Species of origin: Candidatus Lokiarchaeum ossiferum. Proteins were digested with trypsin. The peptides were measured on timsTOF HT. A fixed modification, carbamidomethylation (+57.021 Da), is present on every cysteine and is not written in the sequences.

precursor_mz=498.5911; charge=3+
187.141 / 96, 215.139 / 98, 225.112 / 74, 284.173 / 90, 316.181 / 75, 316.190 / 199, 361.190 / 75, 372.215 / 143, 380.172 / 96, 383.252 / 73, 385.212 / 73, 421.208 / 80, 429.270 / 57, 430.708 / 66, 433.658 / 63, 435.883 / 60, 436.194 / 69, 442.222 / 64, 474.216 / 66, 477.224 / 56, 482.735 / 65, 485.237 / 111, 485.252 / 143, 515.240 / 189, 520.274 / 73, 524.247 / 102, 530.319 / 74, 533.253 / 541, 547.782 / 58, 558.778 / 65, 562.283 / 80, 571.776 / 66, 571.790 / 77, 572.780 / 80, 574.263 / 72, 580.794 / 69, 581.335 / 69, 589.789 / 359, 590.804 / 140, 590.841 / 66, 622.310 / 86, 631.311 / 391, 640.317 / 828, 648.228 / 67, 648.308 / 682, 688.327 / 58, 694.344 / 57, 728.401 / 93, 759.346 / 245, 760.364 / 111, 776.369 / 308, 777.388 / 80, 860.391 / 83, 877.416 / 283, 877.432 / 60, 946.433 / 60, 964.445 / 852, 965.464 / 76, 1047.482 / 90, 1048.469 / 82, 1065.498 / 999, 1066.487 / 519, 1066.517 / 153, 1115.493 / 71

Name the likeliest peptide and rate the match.
TLTLTSTQYNSHK [0.99]

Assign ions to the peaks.
ion	m/z
a2	187.141
b2	215.139
y2	284.173
b3	316.190
y6-NH3++	380.172
b4	429.270
y8-NH3++	474.216
y8++	482.735
y4	485.252
y9-H2O++	524.247
b5	530.319
y9++	533.253
y10-H2O++	580.794
y10++	589.789
y11-H2O++	631.311
y11++	640.317
y5	648.308
y6-NH3	759.346
y6	776.369
y7-NH3	860.391
y7	877.416
y8-H2O	946.433
y8	964.445
y9-H2O	1047.482
y9-NH3	1048.469
y9	1065.498

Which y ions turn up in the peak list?
y2, y4, y5, y6, y7, y8, y9, y10 and y11.

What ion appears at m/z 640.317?
Peak at m/z 640.317, assigned y11++: the last 11 residues (TLTSTQYNSHK), charge 2+.